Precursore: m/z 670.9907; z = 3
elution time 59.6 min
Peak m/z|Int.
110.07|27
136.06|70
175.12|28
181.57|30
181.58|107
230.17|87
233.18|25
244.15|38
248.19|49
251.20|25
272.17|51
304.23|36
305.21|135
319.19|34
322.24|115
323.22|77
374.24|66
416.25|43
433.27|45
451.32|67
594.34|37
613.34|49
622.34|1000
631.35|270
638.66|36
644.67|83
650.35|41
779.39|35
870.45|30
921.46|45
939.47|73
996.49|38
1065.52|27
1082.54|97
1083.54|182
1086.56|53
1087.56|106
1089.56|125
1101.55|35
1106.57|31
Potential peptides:
1. [TMTpro]-ALRADENY[Phospho]Y[Phospho]K[TMTpro]	0.90
Mods: a TMTpro tag on the N-terminus, phosphorylation on Y8, phosphorylation on Y9 and a TMTpro tag on K10
Calculated monoisotopic mass: 2009.9510 Da
Matched intensity: 9%
Bonds covered: 3 of 9
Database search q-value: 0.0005
Protein match: Tyrosine-protein kinase SYK (Syk, P48025)
Protein positions: 512-521
Observed mass: 2009.950 Da
Residues whose order the peaks leave open: A1-R3, A4-D5, E6-Y9
Fragment assignments:
| m/z | ion |
|---|---|
| 305.21 | whole tag |
| 323.22 | b3^2 |
| 451.32 | y1 |
| 416.25 | b5^2 |

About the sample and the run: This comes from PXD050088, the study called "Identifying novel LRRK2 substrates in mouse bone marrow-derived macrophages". The sample comes from Mus musculus. The study asks how the Parkinson's disease-linked LRRK2 G2019S variant, and a kinase-dead D1994A mutant, change LRRK2 substrate phosphorylation in mouse bone marrow-derived macrophages after lysosomal damage. Wild-type and mutant macrophages, untreated or treated with LLOMe, were compared by TMTpro 16-plex proteomics and phosphoproteomics with four replicates per condition. Sample conditions: material: bone marrow-derived macrophages. The peptides result from digestion with trypsin. Instrument: Orbitrap Eclipse; fragmentation: HCD.